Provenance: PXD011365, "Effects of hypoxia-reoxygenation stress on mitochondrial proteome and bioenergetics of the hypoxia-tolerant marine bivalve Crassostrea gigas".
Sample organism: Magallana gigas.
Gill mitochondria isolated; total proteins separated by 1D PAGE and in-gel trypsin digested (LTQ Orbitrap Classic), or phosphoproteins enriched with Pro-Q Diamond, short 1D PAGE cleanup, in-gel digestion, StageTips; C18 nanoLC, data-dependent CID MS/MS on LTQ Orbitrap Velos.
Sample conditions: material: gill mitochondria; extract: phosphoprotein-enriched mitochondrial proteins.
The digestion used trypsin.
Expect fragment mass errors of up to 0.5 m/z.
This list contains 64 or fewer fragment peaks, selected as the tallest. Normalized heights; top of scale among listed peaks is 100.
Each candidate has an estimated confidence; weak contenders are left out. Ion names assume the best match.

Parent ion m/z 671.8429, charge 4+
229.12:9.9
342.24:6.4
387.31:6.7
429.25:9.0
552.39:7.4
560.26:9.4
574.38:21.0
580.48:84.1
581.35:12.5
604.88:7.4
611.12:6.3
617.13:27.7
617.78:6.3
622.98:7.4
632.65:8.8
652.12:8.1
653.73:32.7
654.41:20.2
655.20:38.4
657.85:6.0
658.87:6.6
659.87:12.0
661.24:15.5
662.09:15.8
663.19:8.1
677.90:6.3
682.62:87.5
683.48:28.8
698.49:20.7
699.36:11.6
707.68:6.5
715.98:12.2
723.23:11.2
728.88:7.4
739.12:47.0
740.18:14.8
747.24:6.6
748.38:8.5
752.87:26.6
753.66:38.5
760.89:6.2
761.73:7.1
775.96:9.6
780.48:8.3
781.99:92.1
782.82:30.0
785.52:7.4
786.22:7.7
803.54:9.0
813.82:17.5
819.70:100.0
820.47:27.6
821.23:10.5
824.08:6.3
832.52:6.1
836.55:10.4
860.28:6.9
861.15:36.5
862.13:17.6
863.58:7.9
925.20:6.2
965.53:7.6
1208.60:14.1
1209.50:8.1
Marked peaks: y10(2+) (580.48), y11(2+) +F (653.73), y12(2+) +G (682.62), y13(2+) +L (739.12), y14(2+) +E (803.54), y15(2+) +D (861.15), y16(2+) +Q (925.20), y16(3+) (617.13), y18(3+) +ML (698.49), y19(3+) +Y (752.87), y20(3+) +S (781.99), y21(3+) +L (819.70), b2 +DL (229.12), b3 +L (342.24), b4 +S (429.25), b6 +YM (723.23), b7 +L (836.55), b10 +QDE (1208.60), b11(2+) +L (661.24), b5-H2O or y15(3+) (574.38), b10 isotope (1209.50)
Peptide candidates:
* DLLSYMLQDELGFPVTTHALQHR - 99%
Modified residues: none
Precursor error: -0.1 ppm
Explained intensity: 57%
Bond coverage: 12 of 22
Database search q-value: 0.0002
Order not shown by the fragments: D1-L2, P14-R23